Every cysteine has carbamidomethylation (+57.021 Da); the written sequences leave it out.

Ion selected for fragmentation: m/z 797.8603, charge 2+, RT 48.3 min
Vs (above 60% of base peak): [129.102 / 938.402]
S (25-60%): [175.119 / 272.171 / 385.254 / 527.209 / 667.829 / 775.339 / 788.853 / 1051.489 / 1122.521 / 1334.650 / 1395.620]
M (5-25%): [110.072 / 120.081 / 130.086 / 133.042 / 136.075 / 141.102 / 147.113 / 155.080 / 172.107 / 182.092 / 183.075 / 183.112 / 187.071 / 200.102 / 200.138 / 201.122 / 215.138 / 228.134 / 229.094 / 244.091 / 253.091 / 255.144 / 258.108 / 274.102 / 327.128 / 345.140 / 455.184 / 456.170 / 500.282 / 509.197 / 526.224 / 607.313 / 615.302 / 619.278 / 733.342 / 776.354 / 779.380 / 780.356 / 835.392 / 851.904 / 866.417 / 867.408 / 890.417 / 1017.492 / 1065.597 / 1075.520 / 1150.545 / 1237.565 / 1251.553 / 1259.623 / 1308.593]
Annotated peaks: y1 +R 175.119 | y2 +P 272.171 | y3 +I 385.254 | y4 +D 500.282 | y5 +D 615.302 | y6 +C 775.339 | y7 +Y 938.402 | y8 +I 1051.489 | y9 +A 1122.521 | y10 +E 1251.553 | y11 +G 1308.593 | y12 +S 1395.620 | b2 +QA 200.102 | y2-NH3 255.144 | b2-H2O 182.092 | b2-NH3 183.075 | b4-NH3 327.128 | b5-H2O 455.184 | b5-NH3 456.170 | b6-H2O 526.224 | b6-NH3 527.209 | a2 172.107 | precursor-H2O(2+) 788.853 | int GE 187.071 | int GEA 258.108 | int SGE 274.102 | int ASGE 345.140 | imm C(cam) 133.042 | imm Y 136.075
Top hit: QASGEAIYCDDIPR (99%)
PTMs: only the fixed ones
Elemental formula: C66H103N19O25S
Share of listed intensity explained: 59%
Bonds covered: 12 of 13

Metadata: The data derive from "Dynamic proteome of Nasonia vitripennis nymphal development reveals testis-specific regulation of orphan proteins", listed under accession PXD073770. Sample from Nasonia vitripennis. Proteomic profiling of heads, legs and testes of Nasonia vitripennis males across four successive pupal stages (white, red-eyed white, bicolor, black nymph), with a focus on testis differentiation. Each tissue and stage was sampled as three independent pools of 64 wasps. Enzymatic digestion was performed using trypsin. Spectrometer: Q Exactive HF.